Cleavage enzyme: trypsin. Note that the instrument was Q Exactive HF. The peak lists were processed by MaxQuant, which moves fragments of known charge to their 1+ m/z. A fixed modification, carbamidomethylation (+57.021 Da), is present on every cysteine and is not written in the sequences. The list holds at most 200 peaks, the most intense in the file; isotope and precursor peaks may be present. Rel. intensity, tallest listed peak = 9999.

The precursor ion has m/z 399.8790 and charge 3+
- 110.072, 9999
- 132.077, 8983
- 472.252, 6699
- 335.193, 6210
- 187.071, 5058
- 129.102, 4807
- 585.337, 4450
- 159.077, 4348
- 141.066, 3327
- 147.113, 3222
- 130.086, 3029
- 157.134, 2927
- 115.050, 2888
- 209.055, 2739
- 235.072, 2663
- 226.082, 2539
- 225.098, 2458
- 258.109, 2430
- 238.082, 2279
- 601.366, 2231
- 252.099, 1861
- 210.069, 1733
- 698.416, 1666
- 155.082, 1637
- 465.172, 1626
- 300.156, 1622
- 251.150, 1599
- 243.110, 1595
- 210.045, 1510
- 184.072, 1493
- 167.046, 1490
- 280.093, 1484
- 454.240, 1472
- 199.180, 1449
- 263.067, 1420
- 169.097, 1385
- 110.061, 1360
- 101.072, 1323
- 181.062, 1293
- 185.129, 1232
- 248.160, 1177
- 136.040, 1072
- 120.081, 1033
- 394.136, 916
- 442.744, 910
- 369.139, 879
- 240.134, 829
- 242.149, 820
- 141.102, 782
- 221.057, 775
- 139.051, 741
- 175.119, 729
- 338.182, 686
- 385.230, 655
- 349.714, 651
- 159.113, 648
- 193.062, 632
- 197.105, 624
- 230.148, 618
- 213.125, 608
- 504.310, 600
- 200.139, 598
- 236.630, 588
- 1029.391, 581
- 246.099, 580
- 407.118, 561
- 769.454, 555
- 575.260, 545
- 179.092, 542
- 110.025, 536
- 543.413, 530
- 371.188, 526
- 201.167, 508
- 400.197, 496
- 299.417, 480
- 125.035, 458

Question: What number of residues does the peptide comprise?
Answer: 11 amino acid residues.

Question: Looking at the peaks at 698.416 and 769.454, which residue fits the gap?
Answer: They sit 71.038 apart, and that matches alanine (A) (residue mass 71.037).

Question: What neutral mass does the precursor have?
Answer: 1196.615 Da, the result of (m/z minus 1.00728) times 3.

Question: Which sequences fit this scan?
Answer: NQADALIHSTK
Conf.: 99%

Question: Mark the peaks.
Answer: 101.072 is imm Q | 110.072 is imm H | 129.102 is y1-H2O | 130.086 is y1-NH3 | 147.113 is y1 | 225.098 is b2-H2O | 226.082 is b2-NH3 | 230.148 is y2-H2O | 236.630 is y4++ | 243.110 is b2 | 248.160 is y2 | 258.109 is int(ADA) | 300.156 is int(DAL) | 335.193 is y3 | 338.182 is int(IHS) | 349.714 is y6++ | 385.230 is y7++ | 442.744 is y8++ | 454.240 is y4-H2O | 472.252 is y4 | 585.337 is y5 | 698.416 is y6 | 769.454 is y7

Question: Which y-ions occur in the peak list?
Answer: y1, y2, y3, y4, y5, y6, y7 and y8.

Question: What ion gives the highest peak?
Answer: m/z: 110.072 | Ion: imm H | Description: the immonium ion of histidine

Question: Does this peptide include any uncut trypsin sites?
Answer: Missed sites: 0.

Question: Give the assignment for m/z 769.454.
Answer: mz=769.454; ion=y7; description=the last 7 residues (ALIHSTK), charge 1+